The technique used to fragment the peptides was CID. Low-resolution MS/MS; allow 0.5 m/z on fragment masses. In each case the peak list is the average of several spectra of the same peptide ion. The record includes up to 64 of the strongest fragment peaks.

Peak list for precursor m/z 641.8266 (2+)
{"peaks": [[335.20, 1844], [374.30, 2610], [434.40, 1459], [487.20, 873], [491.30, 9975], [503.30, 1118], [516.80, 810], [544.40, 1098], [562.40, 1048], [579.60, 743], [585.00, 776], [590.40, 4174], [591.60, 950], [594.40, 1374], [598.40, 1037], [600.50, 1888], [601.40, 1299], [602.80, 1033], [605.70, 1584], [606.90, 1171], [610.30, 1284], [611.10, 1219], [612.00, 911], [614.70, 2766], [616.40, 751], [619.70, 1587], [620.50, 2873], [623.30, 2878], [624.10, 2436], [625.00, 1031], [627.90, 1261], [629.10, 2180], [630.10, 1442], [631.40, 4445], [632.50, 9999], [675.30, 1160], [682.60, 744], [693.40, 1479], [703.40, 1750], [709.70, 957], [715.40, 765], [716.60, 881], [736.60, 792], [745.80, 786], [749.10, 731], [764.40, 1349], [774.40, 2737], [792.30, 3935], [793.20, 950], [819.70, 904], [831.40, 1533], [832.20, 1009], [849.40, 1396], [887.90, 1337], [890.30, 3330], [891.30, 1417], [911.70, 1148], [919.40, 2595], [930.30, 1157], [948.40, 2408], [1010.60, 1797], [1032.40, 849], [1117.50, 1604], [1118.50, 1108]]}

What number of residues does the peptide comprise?
Number of residues: 11.

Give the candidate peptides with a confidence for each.
SYLSEIVGVC(+57.02)R
Confidence: 99%
Other possibilities: -

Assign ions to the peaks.
y2 (335.20), y3 (434.40), y4 (491.30), y9++ (516.80), y5 (590.40), y5 isotope (591.60), y10++ (598.40), p-H2O++ (632.50), b6-H2O (675.30), b6 (693.40), y6 (703.40), b7-H2O (774.40), b7 (792.30), b7 isotope (793.20), b8-H2O (831.40), b8 (849.40), y8 (919.40)

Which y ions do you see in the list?
y2, y3, y4, y5, y6, y8, y9 and y10.

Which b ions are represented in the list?
b6, b7 and b8.

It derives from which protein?
tRNA-dihydrouridine(20) synthase [NAD(P)+] (dus2, O74731), residues 202 to 212.